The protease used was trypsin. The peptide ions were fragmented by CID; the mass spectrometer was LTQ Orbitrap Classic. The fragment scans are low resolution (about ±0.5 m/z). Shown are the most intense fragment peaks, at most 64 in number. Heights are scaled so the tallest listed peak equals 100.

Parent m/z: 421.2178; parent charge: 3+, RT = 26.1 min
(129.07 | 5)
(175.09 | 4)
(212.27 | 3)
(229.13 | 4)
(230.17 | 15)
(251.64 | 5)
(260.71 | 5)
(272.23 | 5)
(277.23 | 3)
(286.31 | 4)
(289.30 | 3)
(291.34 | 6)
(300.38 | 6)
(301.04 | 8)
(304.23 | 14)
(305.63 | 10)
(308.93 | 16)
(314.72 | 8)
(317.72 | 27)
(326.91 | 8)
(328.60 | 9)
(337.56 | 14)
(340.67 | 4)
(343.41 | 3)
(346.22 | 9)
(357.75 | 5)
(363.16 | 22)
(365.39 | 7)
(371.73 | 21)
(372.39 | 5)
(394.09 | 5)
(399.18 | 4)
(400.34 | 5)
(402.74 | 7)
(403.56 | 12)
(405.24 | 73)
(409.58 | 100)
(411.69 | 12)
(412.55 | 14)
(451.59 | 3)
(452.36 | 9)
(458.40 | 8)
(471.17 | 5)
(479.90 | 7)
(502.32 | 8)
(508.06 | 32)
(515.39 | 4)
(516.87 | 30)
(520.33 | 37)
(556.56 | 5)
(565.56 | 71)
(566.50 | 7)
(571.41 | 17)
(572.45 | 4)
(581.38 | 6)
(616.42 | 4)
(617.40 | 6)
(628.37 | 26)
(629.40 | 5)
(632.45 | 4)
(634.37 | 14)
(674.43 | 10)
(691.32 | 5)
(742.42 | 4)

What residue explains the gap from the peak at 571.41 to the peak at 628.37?
For a gap of 56.96, the match is glycine (G), with residue mass 57.02.

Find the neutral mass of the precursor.
Evaluating 3 × (m/z − 1.00728) gives 1260.632 Da.

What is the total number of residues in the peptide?
Number of residues: 11.

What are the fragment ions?
y(1) +R (175.09), y(2) +E (304.23), y(3) +T (405.24), y(4) +D (520.33), y(5) +N (634.37), y(5)^2 (317.72), y(6) +G (691.32), y(6)^2 (346.22), y(7)^2 +L (402.74), y(9)^2 +ID (516.87), b(2) +TK (230.17), b(3) +I (343.41), b(4) +D (458.40), b(5) +L (571.41), b(6) +G (628.37), b(6)^2 (314.72), b(7) +N (742.42), b(7)^2 (371.73), b(9)^2 +DT (479.90), y(4)-H2O (502.32), y(5)-H2O^2 (308.93), b(5) iso1 (572.45), b(6) iso1 (629.40)

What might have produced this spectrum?
TKIDLGNDTER 0.99

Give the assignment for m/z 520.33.
m/z 520.33 represents y(4), namely the last 4 residues (DTER), charge 1+.

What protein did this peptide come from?
PorT family protein (BatF92_23910, A0A139KJU6), residues 120 to 130.

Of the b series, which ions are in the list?
b2, b3, b4, b5, b6, b7 and b9.

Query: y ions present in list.
y1, y2, y3, y4, y5, y6, y7 and y9.